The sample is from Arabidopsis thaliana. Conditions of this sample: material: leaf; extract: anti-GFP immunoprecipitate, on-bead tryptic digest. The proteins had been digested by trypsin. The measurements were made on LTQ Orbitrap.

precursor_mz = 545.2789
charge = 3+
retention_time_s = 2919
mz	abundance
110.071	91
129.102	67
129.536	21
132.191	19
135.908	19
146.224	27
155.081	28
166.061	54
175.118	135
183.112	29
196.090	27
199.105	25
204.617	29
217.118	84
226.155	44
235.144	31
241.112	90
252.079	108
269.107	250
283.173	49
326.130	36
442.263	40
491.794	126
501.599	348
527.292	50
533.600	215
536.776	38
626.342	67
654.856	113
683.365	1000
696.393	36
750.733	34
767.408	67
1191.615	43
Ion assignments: Imm-H at 110.071, int(GP) at 155.081, y1 at 175.118, a2 at 241.112, b2 at 269.107, b3 at 326.130, y8^2+ at 442.263, y9^2+ at 491.794, y15^3+ at 501.599, y12^2+ at 626.342, y13^2+ at 654.856, y14^2+ at 683.365, y7-NH3 at 767.408
Best hit: MHGGGPDVVAGRPLDR
Probability correct: 90%
Runners-up: -
Modified residues: none
Molecular formula: C68H112N24O21S
Error: -0.4 ppm
Share of listed intensity explained: 69%
Bond coverage: 7 of 15
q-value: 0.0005
Order taken from the database: G5-D7, V9-D15